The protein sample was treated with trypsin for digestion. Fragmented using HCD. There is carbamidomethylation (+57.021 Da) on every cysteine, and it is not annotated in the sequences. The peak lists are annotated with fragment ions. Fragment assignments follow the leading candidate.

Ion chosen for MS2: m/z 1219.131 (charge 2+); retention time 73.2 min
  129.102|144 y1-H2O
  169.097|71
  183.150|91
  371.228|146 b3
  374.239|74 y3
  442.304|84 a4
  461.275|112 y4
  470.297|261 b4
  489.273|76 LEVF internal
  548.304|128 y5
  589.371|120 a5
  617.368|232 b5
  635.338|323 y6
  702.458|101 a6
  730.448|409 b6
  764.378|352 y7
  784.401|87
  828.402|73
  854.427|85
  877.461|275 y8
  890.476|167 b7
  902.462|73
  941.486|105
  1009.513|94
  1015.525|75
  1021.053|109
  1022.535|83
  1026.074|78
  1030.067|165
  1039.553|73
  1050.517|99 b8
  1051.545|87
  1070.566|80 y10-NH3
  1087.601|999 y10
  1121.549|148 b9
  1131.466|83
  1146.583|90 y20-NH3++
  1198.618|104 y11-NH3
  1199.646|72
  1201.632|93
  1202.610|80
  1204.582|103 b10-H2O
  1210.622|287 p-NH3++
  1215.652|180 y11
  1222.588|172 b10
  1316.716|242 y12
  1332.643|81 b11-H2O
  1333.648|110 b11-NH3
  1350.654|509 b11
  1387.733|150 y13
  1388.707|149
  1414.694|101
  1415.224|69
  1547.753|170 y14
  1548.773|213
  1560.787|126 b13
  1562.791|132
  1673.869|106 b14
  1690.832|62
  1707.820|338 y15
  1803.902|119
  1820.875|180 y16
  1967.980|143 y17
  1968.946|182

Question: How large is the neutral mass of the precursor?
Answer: It comes to 2436.247 Da, via (m/z − 1.00728) × 2.

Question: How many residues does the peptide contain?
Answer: Residues: 21.

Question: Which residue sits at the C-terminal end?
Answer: The residue is lysine (K).

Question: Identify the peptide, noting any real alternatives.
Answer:
1) KLEVFLCCATQPIIESSSNIK - 0.99

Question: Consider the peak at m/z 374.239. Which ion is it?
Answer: The signal at m/z 374.239 is annotated y3: the last 3 residues (NIK), charge 1+.

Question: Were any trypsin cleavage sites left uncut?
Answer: Number missed: 1, directly after K1.

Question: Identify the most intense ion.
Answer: The annotation at m/z 1087.601 is y10, which stands for the last 10 residues (PIIESSSNIK), charge 1+.

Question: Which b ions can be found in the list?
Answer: b3, b4, b5, b6, b7, b8, b9, b10, b11, b13 and b14.